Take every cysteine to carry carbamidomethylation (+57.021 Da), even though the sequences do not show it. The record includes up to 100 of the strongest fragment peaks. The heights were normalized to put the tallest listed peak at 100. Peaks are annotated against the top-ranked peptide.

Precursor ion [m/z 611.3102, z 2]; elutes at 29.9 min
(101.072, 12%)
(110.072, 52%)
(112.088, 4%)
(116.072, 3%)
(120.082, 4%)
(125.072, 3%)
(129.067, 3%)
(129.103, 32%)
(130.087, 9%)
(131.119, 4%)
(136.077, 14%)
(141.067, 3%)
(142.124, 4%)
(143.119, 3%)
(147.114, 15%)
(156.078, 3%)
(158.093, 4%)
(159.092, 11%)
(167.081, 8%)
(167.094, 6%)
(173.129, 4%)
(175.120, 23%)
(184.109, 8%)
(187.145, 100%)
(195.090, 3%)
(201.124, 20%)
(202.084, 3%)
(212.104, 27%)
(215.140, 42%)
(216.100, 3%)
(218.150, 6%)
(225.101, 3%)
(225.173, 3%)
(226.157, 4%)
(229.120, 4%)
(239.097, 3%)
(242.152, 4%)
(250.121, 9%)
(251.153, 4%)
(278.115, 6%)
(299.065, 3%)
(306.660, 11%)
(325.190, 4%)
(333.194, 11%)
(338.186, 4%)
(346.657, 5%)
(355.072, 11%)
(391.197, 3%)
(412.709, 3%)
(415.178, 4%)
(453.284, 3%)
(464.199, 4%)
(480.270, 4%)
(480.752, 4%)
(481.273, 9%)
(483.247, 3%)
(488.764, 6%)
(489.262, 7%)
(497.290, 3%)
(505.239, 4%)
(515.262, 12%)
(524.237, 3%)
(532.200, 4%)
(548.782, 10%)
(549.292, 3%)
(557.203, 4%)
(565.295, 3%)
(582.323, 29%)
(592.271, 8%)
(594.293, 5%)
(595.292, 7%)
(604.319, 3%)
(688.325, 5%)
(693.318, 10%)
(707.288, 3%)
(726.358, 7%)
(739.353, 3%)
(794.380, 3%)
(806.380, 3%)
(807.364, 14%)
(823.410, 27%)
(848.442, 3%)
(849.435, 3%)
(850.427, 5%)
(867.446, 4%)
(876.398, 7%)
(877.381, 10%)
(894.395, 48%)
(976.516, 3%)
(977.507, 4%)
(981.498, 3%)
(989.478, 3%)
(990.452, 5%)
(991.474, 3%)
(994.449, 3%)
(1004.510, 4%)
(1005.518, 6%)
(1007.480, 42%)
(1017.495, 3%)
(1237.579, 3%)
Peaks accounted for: 175.120 -> y1 | 391.197 -> y3 | 505.239 -> y4 | 592.271 -> y5 | 693.318 -> y6 | 807.364 -> y7 | 894.395 -> y8 | 1007.480 -> y9 | 215.140 -> b2 | 158.093 -> y1-NH3 | 989.478 -> y9-H2O | 990.452 -> y9-NH3 | 187.145 -> a2 | 112.088 -> R-NH3 immonium
Ranked matches: {"TIISNTSNSER": "firm, 99%"}
Mods: none
Theoretical neutral mass: 1220.5997 Da
Error: +5.0 ppm
Explained intensity: 34%
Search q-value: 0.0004
Source protein: ATP-dependent RNA helicase DBP3 (DBP3, Q5APT8)
Location: 319-329
Protein's organism: Candida albicans
Order taken from the database: T1-I2, S9-E10

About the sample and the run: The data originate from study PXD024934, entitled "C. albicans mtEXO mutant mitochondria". Taxonomy: Candida albicans. Conditions of this sample: material: isolated mitochondria; extract: FASP trypsin digest. Digestion was done with trypsin. The fragmentation method was HCD, and the measurements were made on LTQ Orbitrap Elite.